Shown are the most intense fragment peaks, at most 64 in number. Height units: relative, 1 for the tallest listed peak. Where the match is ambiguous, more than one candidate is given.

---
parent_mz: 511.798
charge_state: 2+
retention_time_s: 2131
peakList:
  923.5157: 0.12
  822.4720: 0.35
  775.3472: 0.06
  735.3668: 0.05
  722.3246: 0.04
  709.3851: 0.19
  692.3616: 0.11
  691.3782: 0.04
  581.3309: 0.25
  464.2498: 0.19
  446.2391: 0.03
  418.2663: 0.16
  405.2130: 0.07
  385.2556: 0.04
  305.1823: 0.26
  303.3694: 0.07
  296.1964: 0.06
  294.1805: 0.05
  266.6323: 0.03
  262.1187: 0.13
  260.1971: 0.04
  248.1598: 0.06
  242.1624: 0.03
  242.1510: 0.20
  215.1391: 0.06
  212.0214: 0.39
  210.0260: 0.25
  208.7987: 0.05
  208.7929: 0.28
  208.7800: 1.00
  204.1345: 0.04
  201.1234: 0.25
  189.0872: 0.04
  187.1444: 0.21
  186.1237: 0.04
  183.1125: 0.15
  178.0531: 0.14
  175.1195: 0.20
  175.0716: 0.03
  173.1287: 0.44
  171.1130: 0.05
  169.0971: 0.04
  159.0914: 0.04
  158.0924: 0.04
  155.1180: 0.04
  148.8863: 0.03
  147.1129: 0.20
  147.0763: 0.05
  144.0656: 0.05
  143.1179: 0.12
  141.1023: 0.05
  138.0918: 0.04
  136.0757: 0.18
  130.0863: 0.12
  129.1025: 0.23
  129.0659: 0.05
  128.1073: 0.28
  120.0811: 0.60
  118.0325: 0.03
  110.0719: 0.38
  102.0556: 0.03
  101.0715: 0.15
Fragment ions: y1 +K (147.1129); y2 +T (248.1598); y3 +G (305.1823); y4 +L (418.2663); y5 +Y (581.3309); y6 +Q (709.3851); y7 +L (822.4720); y8 +T (923.5157); b2 +VT (201.1234); y1-H2O (129.1025); y1-NH3 (130.0863); y6-H2O (691.3782); y6-NH3 (692.3616); b2-H2O (183.1125); b3-H2O (296.1964); a2 (173.1287); int LQY (405.2130); Q immonium (101.0715); Y immonium (136.0757)
Rank 1: VTLQYLGTK (prob. 99%)
Elemental formula: C47H79N11O14; Theoretical neutral mass: 1021.5808 Da; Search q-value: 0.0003; Observed mass: 1021.581 Da

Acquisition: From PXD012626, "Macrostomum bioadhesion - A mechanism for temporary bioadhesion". The sample was prepared from Macrostomum lignano. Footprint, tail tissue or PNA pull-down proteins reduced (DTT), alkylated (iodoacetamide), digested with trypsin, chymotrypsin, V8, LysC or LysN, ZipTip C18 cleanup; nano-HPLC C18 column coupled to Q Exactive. Experimental condition: strain: DV1; material: tail tissue; extract: deglycosylated. Protease used: trypsin. These are HCD spectra acquired on Q Exactive.